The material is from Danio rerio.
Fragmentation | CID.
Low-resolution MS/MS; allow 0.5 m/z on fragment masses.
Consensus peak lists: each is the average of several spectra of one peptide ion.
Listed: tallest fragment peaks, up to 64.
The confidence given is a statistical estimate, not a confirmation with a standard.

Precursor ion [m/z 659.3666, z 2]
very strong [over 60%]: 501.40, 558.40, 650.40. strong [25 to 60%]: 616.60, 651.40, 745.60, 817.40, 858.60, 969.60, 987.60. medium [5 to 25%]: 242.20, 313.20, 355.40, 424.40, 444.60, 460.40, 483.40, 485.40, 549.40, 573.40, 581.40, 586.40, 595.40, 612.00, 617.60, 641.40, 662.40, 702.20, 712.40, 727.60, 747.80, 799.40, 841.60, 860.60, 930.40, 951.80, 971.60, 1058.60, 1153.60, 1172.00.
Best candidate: SDKEIEDLKIK [confident]
Modified residues: none
Share of listed intensity explained: 76%
Bond coverage: 9 of 10
Identified fragments:
242.20  y2-H2O
313.20  b3-H2O
460.40  b4
483.40  y4-H2O
485.40  y8-H2O++
501.40  y4
549.40  y9-H2O++
558.40  y9++
573.40  b5
586.40  b10++
616.60  y5
617.60  y5 M+1
650.40  precursor-H2O++
745.60  y6
799.40  b7-H2O
817.40  b7
841.60  y7-NH3
858.60  y7
930.40  b8
969.60  y8-H2O
987.60  y8
1058.60  b9
1153.60  b10-H2O